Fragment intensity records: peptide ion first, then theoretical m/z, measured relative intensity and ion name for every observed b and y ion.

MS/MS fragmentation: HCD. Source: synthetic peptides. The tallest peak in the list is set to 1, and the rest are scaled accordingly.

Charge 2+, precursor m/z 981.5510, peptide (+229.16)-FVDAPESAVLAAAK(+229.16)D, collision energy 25
377.239 (0.070)[b1] 476.307 (0.140)[b2] 491.303 (0.080)[y2] 562.340 (0.090)[y3] 591.334 (1.000)[b3] 633.377 (0.080)[y4] 662.371 (0.280)[b4] 704.414 (0.080)[y5]
817.498 (0.070)[y6] 888.466 (0.050)[b6] 915.032 (0.460)[b14^2] 916.567 (0.040)[y7] 975.498 (0.040)[b7] 987.604 (0.020)[y8] 1046.536 (0.040)[b8] 1074.636 (0.040)[y9]
1145.604 (0.050)[b9] 1258.688 (0.050)[b10] 1300.731 (0.220)[y11] 1329.725 (0.030)[b11] 1371.768 (0.460)[y12] 1400.762 (0.030)[b12] 1486.795 (0.050)[y13]

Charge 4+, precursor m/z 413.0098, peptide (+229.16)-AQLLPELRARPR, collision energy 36
175.119 (0.050)[y1] 256.837 (0.050)[y6^3] 272.172 (0.050)[y2] 301.207 (0.200)[b1] 332.202 (0.110)[y8^3] 384.751 (0.170)[y6^2] 428.273 (0.050)[y3] 429.266 (1.000)[b2]
449.272 (0.030)[y7^2] 497.799 (0.530)[y8^2] 499.310 (0.030)[y4] 542.350 (0.450)[b3] 554.341 (0.040)[y9^2] 610.883 (0.010)[y10^2] 655.434 (0.020)[b4]

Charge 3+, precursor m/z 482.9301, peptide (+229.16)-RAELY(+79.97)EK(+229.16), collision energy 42
193.639 (0.420)[b1^2] 229.158 (0.040)[b2^2] 293.679 (1.000)[b3^2] 350.221 (0.210)[b4^2] 376.276 (0.790)[y1] 386.271 (0.110)[b1] 431.220 (0.050)[y4^2] 457.308 (0.060)[b2]
471.736 (0.190)[b5^2] 505.318 (0.550)[y2] 536.257 (0.120)[b6^2] 586.351 (0.170)[b3] 699.435 (0.070)[b4] 748.348 (0.270)[y3] 861.432 (0.150)[y4] 942.465 (0.030)[b5]

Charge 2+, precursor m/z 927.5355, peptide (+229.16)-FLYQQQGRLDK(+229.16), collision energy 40
376.276 (0.940)[y1] 377.239 (1.000)[b1] 490.323 (0.600)[b2] 491.303 (0.190)[y2] 604.387 (0.150)[y3] 625.846 (0.090)[b8^2] 653.386 (0.330)[b3] 739.901 (0.180)[b10^2]
760.488 (0.060)[y4] 781.445 (0.300)[b4] 817.509 (0.060)[y5] 909.503 (0.160)[b5] 945.568 (0.050)[y6] 1037.562 (0.070)[b6] 1073.626 (0.080)[y7] 1094.583 (0.050)[b7]
1250.684 (0.060)[b8] 1364.748 (0.100)[y9] 1477.832 (0.050)[y10] 1478.795 (0.090)[b10]

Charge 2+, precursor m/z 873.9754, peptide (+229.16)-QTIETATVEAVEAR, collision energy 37
175.119 (0.340)[y1] 246.156 (0.380)[y2] 358.229 (0.300)[b1] 375.199 (0.020)[y3] 459.276 (0.230)[b2] 474.267 (0.030)[y4] 545.304 (0.210)[y5] 572.361 (0.130)[b3]
674.347 (0.040)[y6] 701.403 (0.200)[b4] 773.415 (0.050)[y7] 802.451 (0.180)[b5] 873.488 (0.980)[b6] 874.463 (1.000)[y8] 945.500 (0.080)[y9] 974.536 (0.120)[b7]
1046.548 (0.160)[y10] 1073.604 (0.030)[b8] 1175.590 (0.120)[y11] 1202.647 (0.080)[b9] 1273.684 (0.060)[b10] 1288.674 (0.100)[y12] 1389.722 (0.170)[y13] 1501.795 (0.030)[b12]

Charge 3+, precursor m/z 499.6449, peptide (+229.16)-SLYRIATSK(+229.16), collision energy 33
282.681 (0.070)[y3^2] 317.202 (0.110)[b1] 375.229 (1.000)[b4^2] 376.276 (0.400)[y1] 430.286 (0.510)[b2] 431.771 (0.070)[b5^2] 463.308 (0.750)[y2] 467.290 (0.190)[b6^2]
517.813 (0.100)[b7^2] 534.324 (0.120)[y7^2] 561.329 (0.080)[b8^2] 564.355 (1.000)[y3] 590.866 (0.240)[y8^2] 593.350 (0.240)[b3] 635.393 (0.860)[y4] 748.477 (0.470)[y5]

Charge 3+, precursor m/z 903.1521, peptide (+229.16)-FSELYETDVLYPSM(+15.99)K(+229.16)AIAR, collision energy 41
175.119 (0.270)[y1] 246.156 (0.080)[y2] 359.240 (0.040)[y3] 377.239 (0.270)[b1] 394.271 (0.060)[y5^2] 430.277 (0.100)[y4] 464.271 (0.190)[b2] 559.831 (0.040)[y8^2]
593.313 (0.860)[b3] 706.397 (1.000)[b4] 787.535 (0.040)[y5] 869.461 (0.460)[b5] 998.503 (0.220)[b6] 1099.551 (0.060)[b7] 1118.655 (0.040)[y8] 1214.578 (0.510)[b8]
1313.646 (0.080)[b9] 1426.730 (0.040)[b10]

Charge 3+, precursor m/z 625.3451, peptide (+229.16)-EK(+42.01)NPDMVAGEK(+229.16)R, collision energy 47
175.119 (0.470)[y1] 265.163 (0.030)[b2^2] 266.692 (0.260)[y2^2] 322.184 (0.090)[b3^2] 331.213 (0.330)[y3^2] 359.213 (0.480)[b1] 395.243 (0.080)[y5^2] 444.777 (0.040)[y6^2]
510.297 (0.380)[y7^2] 529.318 (0.510)[b2] 532.377 (0.180)[y2] 616.337 (0.570)[y9^2] 643.361 (1.000)[b3] 661.419 (0.050)[y3] 718.441 (0.100)[y4] 740.414 (0.040)[b4]
789.478 (0.180)[y5] 855.441 (0.720)[b5] 888.546 (0.070)[y6] 986.481 (0.100)[b6] 1019.587 (0.140)[y7] 1134.614 (0.040)[y8] 1231.667 (0.160)[y9]

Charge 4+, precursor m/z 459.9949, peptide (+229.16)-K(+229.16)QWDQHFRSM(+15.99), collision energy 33
166.053 (0.020)[y1] 253.085 (0.010)[y2] 294.218 (0.020)[b1^2] 347.160 (0.070)[y5^2] 358.247 (0.080)[b2^2] 409.186 (0.030)[y3] 411.190 (0.020)[y6^2] 427.908 (0.020)[b6^3]
451.287 (0.040)[b3^2] 508.800 (1.000)[b4^2] 556.255 (0.180)[y4] 572.829 (0.200)[b5^2] 641.359 (0.020)[b6^2] 693.314 (0.030)[y5]